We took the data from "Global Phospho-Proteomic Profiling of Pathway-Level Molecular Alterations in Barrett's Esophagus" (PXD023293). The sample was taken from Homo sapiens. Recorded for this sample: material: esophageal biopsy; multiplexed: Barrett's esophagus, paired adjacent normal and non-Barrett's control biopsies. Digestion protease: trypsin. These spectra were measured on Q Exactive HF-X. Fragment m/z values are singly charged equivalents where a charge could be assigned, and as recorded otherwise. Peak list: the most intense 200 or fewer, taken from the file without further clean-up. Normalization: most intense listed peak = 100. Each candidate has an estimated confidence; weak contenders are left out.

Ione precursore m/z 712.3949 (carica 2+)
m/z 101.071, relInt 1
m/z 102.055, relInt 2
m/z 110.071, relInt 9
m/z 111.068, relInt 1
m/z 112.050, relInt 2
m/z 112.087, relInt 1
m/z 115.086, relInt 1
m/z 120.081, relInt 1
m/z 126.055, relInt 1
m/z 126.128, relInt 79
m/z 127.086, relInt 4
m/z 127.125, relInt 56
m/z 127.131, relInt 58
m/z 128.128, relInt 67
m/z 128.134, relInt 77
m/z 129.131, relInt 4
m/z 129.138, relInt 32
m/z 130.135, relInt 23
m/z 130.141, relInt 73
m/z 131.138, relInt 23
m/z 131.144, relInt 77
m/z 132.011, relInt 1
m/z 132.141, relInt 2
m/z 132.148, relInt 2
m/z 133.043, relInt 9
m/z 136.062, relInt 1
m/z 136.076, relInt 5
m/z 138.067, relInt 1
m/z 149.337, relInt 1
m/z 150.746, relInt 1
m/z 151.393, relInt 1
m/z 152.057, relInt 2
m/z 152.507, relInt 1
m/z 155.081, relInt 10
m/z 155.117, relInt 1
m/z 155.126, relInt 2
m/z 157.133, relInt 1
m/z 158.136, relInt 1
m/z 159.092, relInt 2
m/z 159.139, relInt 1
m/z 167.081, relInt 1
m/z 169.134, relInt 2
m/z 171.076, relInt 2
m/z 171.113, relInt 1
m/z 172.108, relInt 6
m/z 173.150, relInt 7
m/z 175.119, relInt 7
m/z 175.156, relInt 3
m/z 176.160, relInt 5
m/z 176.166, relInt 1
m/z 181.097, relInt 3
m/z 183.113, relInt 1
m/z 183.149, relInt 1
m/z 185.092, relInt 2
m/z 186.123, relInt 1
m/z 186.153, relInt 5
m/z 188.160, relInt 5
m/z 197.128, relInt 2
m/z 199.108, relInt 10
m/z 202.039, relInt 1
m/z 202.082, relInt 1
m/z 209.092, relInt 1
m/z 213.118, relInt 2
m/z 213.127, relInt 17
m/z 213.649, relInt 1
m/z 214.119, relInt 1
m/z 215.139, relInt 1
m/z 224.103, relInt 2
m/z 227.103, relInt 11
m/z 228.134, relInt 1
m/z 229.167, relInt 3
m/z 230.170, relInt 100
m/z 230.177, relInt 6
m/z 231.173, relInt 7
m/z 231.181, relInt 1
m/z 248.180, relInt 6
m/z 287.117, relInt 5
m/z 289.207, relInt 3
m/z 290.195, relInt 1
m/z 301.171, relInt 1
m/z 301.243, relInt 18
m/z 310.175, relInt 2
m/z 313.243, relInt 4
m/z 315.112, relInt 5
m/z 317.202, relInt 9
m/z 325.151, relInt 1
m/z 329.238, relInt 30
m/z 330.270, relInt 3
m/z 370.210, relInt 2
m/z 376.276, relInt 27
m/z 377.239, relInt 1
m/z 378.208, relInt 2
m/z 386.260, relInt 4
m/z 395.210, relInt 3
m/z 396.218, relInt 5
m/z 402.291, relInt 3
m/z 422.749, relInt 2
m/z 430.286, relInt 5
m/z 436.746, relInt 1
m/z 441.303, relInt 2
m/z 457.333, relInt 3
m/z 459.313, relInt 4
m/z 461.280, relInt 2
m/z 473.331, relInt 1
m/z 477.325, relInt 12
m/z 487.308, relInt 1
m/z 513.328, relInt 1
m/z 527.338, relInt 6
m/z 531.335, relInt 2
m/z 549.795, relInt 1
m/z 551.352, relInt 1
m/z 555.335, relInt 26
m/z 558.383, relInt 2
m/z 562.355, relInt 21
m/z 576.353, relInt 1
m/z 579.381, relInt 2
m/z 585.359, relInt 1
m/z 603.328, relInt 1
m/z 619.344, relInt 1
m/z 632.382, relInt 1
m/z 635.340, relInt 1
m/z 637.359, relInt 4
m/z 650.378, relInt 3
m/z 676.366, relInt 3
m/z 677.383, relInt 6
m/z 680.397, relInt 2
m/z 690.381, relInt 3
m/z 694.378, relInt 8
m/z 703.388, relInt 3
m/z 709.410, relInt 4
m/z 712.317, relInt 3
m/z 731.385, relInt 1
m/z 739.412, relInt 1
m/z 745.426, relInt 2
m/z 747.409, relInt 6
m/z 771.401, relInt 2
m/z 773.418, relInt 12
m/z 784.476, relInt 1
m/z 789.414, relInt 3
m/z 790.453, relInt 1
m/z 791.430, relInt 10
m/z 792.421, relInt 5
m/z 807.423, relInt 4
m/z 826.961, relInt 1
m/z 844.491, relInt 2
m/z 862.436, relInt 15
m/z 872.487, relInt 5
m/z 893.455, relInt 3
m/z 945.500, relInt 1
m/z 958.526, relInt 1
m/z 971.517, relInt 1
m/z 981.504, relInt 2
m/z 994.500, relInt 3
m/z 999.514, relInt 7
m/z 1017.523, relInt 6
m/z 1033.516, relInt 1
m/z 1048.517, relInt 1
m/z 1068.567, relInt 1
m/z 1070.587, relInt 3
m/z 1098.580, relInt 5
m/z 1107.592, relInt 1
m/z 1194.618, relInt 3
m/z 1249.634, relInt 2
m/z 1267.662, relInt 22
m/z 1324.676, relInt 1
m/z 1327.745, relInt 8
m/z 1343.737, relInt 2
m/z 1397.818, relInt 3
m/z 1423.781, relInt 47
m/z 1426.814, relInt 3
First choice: [TMT6plex]-SITTDDWK[TMT6plex]
Confidence: 99%
Formula: C58[13C]8H104N12[15N]2O20
Precursor error: -0.6 ppm
Share of listed intensity explained: 63%
Bond coverage: 7 of 7
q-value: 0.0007
Source protein: Leukotriene A-4 hydrolase (LTA4H, P09960)
Protein positions: 419-426
Order not fixed by the main ion series: none
Ion assignments: {"126.13": "tag reporter", "127.13": "tag reporter", "127.13": "tag reporter", "128.13": "tag reporter", "128.13": "tag reporter", "129.13": "tag reporter", "129.14": "tag reporter", "130.14": "tag reporter", "130.14": "tag reporter", "131.14": "tag reporter", "131.14": "tag reporter", "132.14": "tag reporter M+1", "132.15": "tag reporter M+1", "159.09": "W immonium", "230.17": "cleaved tag", "231.17": "cleaved tag M+1", "289.21": "a1+", "317.20": "b1+", "376.28": "y1+", "402.29": "a2+", "430.29": "b2+", "513.33": "b3-H2O+", "531.34": "b3+", "562.36": "y2+", "632.38": "b4+", "677.38": "y3+", "703.39": "precursor-H2O++", "747.41": "b5+", "862.44": "b6+", "893.46": "y5+", "994.50": "y6+", "1048.52": "b7+", "1107.59": "y7+", "1423.78": "precursor+"}